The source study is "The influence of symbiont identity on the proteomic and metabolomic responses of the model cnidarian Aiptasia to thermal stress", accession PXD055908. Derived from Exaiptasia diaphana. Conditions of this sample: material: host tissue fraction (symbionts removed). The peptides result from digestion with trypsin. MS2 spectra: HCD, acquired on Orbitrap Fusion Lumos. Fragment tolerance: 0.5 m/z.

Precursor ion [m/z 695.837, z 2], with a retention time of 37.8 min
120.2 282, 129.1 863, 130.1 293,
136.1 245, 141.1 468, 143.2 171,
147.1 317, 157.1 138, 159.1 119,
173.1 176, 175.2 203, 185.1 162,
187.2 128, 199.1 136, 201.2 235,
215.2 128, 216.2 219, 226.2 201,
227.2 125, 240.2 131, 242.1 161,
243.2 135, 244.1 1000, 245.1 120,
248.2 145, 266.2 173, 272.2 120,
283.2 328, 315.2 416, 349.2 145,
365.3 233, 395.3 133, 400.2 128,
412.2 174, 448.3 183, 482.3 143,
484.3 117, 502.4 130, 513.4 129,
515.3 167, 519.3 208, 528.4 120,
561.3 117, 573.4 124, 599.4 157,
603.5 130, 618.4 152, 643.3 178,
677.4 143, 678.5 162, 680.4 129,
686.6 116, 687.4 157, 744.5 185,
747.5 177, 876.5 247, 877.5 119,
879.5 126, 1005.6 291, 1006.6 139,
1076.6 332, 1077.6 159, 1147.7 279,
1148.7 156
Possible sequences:
1. [Carbamidomethyl]-ADAAEEEVASLTK 55%
2. AD[Carbamidomethyl]AAEEEVASLTK 35%
From protein: Tropomyosin (A0A913Y901) | Residues: 36-48 | Protein's organism: Exaiptasia diaphana | Observed mass: 1389.659 Da
Annotation (top candidate): 129.1 b1, 147.1 y1, 216.2 a2, 226.2 b2-H2O, 244.1 b2, 248.2 y2, 315.2 b3, 448.3 y4, 502.4 y5-NH3, 515.3 b5, 519.3 y5, 618.4 y6, 747.5 y7, 876.5 y8, 877.5 y8 iso1, 1005.6 y9, 1006.6 y9 iso1, 1076.6 y10, 1077.6 y10 iso1, 1147.7 y11, 1148.7 y11 iso1